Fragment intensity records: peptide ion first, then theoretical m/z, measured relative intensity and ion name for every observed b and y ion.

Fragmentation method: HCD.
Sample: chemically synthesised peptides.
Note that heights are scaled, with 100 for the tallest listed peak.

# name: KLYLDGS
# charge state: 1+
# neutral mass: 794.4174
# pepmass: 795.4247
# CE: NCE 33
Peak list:
405.250;100 (b3)
633.361;99 (b5)
518.334;94 (b4)
554.246;52 (y5)
278.098;42 (y3)
242.186;35 (b2)
391.182;20 (y4)
690.382;20 (b6)
106.050;11 (y1)
$$$$

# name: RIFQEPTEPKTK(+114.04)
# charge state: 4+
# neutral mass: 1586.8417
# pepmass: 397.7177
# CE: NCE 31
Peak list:
587.351;100 (y4)
545.319;96 (b4)
417.261;94 (b3)
270.192;70 (b2)
457.751;33 (y7^2)
362.203;28 (y2)
817.441;24 (y6)
674.362;18 (b5)
490.298;12 (y3)
716.394;12 (y5)
261.156;11 (y1)
294.179;7 (y4^2)
273.163;4 (b4^2)
771.415;2 (b6)
914.494;2 (y7)
$$$$

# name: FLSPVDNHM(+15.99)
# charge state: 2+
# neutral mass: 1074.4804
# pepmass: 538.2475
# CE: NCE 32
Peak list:
815.335;100 (y7)
261.160;98 (b2)
728.303;91 (y6)
364.655;85 (y6^2)
532.182;51 (y4)
631.250;41 (y5)
303.112;29 (y2)
408.171;29 (y7^2)
417.155;25 (y3)
348.192;22 (b3)
166.053;17 (y1)
928.419;5 (y8)
316.129;2 (y5^2)
$$$$

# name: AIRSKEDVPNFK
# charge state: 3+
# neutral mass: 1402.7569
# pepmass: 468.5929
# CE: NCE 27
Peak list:
505.277;100 (y4)
400.717;47 (b7^2)
450.251;35 (b8^2)
343.203;23 (b6^2)
604.345;21 (y5)
719.372;21 (y6)
556.357;17 (b5)
610.325;13 (y10^2)
800.426;13 (b7)
294.181;11 (y2)
147.113;10 (y1)
253.142;10 (y4^2)
555.799;10 (b10^2)
899.495;10 (b8)
629.333;9 (b11^2)
408.224;7 (y3)
848.415;6 (y7)
666.867;5 (y11^2)
685.399;5 (b6)
278.682;4 (b5^2)
341.230;4 (b3)
185.128;3 (b2)
428.262;3 (b4)
498.777;3 (b9^2)
488.759;2 (y8^2)
302.676;1 (y5^2)
532.275;1 (y9^2)
1110.590;1 (b10)
$$$$

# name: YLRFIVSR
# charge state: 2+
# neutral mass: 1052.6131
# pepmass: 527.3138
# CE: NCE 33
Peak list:
175.119;100 (y1)
621.372;48 (y5)
879.509;23 (b7)
693.408;21 (b5)
792.477;21 (b6)
474.303;14 (y4)
361.219;12 (y3)
433.256;12 (b3)
277.155;11 (b2)
389.240;10 (y6^2)
445.782;5 (y7^2)
$$$$

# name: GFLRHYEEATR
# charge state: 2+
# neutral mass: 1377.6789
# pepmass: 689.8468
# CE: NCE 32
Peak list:
905.411;100 (y7)
175.119;83 (y1)
347.204;67 (y3)
474.282;50 (b4)
476.246;50 (y4)
768.352;50 (y6)
903.447;50 (b7)
1032.490;50 (b8)
516.749;33 (b8^2)
552.267;33 (b9^2)
205.097;17 (b2)
453.209;17 (y7^2)
605.289;17 (y5)
1103.527;17 (b9)
1204.575;17 (b10)
$$$$

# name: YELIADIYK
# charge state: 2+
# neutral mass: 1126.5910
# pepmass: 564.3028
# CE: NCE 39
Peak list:
293.113;100 (b2)
310.176;72 (y2)
609.324;44 (y5)
835.492;26 (y7)
423.260;25 (y3)
722.408;24 (y6)
147.113;23 (y1)
538.287;17 (y4)
406.197;9 (b3)
964.535;5 (y8)
$$$$

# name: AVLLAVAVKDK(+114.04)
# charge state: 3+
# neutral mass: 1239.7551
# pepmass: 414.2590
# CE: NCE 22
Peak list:
674.383;100 (y5)
171.113;80 (b2)
844.489;73 (y7)
773.452;44 (y6)
603.346;39 (y4)
535.832;29 (y9^2)
284.197;27 (b3)
504.278;22 (y3)
479.290;20 (y8^2)
397.281;17 (b4)
422.748;16 (y7^2)
468.318;12 (b5)
387.229;11 (y6^2)
337.695;6 (y5^2)
376.183;6 (y2)
567.386;6 (b6)
957.573;5 (y8)
261.156;4 (y1)
302.177;2 (y4^2)
$$$$

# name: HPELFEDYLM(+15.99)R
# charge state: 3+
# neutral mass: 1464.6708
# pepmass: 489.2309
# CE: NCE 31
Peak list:
477.246;100 (b4)
435.238;86 (y3)
175.119;70 (y1)
235.119;57 (b2)
624.314;55 (b5)
713.329;46 (y5)
322.154;44 (y2)
598.302;34 (y4)
868.384;34 (b7)
364.162;28 (b3)
753.357;14 (b6)
842.371;14 (y6)
218.123;10 (y3^2)
1031.447;10 (b8)
299.655;9 (y4^2)
$$$$

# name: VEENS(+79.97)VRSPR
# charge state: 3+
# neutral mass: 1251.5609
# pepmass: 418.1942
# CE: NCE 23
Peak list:
577.253;100 (y9^2)
512.732;74 (y8^2)
229.118;54 (b2)
307.690;19 (y5^2)
448.211;14 (y7^2)
258.156;4 (y4^2)
272.172;4 (y2)
358.161;3 (b3)
359.204;3 (y3)
391.189;3 (y6^2)
175.119;2 (y1)
$$$$

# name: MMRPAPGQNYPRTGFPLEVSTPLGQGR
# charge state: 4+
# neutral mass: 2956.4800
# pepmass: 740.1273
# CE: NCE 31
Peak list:
852.909;100 (b15^2)
627.357;91 (y6)
1022.498;79 (b18^2)
957.977;41 (b17^2)
815.437;32 (y8)
314.182;24 (y6^2)
728.405;15 (y7)
417.220;14 (y4)
530.305;10 (y5)
914.505;9 (y9)
1072.032;8 (b19^2)
573.763;5 (b10^2)
1043.548;5 (y10)
1166.072;5 (b21^2)
364.706;4 (y7^2)
587.279;4 (b5)
419.189;3 (b3)
492.231;3 (b9^2)
568.941;3 (b15^3)
983.455;3 (b9)
1115.548;3 (b20^2)
175.119;2 (y1)
232.140;2 (y2)
869.412;2 (b8)
$$$$

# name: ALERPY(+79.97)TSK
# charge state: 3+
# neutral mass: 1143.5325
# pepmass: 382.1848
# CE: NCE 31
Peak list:
537.255;100 (y8^2)
480.713;75 (y7^2)
147.113;55 (y1)
675.275;55 (y5)
416.192;43 (y6^2)
234.145;36 (y2)
185.128;24 (b2)
338.141;19 (y5^2)
335.193;10 (y3)
578.222;6 (y4)
470.272;3 (b4)
831.376;3 (y6)
235.640;1 (b4^2)
$$$$